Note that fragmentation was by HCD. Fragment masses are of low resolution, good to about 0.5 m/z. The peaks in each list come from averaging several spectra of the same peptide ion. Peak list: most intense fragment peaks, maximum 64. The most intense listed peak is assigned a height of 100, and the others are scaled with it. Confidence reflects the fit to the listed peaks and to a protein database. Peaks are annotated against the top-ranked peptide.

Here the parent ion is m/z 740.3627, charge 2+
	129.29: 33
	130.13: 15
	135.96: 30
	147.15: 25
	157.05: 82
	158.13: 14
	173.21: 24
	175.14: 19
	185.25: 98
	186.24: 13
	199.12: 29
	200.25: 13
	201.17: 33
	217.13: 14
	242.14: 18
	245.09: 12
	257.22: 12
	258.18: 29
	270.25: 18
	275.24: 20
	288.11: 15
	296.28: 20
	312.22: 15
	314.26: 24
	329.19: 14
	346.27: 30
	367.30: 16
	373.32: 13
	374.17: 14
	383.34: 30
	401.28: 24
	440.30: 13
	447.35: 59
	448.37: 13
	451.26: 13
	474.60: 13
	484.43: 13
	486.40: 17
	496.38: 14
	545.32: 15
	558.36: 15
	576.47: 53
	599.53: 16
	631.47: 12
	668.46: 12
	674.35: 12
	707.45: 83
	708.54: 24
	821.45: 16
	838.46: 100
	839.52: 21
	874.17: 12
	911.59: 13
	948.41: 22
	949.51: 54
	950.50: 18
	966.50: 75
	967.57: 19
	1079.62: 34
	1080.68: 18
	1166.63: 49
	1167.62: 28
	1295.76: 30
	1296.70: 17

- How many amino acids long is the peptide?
  Residues: 13.

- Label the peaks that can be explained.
  y1 = 147.15, y2 = 275.24, y3 = 346.27, y4 = 447.35, y5 = 576.47, y6 = 707.45, y7 = 838.46, y8 = 966.50, y9 = 1079.62, y10 = 1166.63, y11 = 1295.76, b2 = 185.25, b3 = 314.26, b4 = 401.28, y2-18 = 257.22, y2-17 = 258.18, y5-18 = 558.36, y7-17 = 821.45, y8-17 = 949.51, b3-18 = 296.28, b4-18 = 383.34, b5-18 = 496.38, a4 = 373.32, a5 = 486.40, y4 isotope = 448.37, y6 isotope = 708.54, y7 isotope = 839.52, y8-17 isotope = 950.50, y8 isotope = 967.57, y9 isotope = 1080.68, y10 isotope = 1167.62, y11 isotope = 1296.70

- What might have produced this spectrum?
  LAESLQMMETAQK
Match confidence: confident, 99%
Competing matches: none

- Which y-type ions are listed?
  y1, y2, y3, y4, y5, y6, y7, y8, y9, y10 and y11.

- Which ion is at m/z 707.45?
  For m/z 707.45, the assignment is y6: the last 6 residues (METAQK), charge 1+.